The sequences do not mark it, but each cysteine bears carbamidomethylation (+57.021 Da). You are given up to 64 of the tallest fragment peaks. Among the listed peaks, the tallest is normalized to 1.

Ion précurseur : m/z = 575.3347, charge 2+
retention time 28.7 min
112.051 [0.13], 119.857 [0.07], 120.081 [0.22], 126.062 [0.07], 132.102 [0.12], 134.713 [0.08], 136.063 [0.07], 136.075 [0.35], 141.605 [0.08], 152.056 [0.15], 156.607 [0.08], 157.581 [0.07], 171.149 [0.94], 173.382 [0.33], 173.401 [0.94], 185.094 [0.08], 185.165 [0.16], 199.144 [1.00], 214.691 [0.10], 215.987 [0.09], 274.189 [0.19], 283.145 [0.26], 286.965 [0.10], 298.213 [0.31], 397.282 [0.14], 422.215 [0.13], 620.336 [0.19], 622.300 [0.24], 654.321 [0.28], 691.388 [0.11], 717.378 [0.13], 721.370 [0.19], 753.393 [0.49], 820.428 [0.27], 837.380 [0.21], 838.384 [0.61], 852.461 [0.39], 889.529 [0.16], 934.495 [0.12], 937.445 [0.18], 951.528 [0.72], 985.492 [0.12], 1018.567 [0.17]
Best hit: VVVVVGHQAEL, very high
Modified residues: none
Error: -0.4 ppm
Bonds covered: 6 of 10
Measured neutral mass: 1148.655 Da
Termini: one end was not made by the enzyme
Order not fixed by the main ion series: G6-A9
Peak identities: 132.102 (y1+) | 171.149 (a2+) | 199.144 (b2+) | 298.213 (b3+) | 397.282 (b4+) | 422.215 (internal VGHQ) | 654.321 (y6+) | 753.393 (y7+) | 852.461 (y8+) | 889.529 (b9+) | 934.495 (y9-NH3+) | 951.528 (y9+) | 1018.567 (b10+)

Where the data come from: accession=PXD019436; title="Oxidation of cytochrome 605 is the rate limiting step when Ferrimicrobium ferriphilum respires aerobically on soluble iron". Sample origin: Ferrimicrobium acidiphilum DSM 19497. Cells lysed in 1% SDS with sonication, reduced with TCEP, alkylated with iodoacetamide, chloroform-methanol precipitated, trypsin digested, SepPak cleaned, basic reverse phase fractionated into 12 fractions; nano C18 LC on Orbitrap Fusion, DDA HCD. The proteins were cleaved with trypsin. Data were collected with HCD fragmentation on Orbitrap Fusion.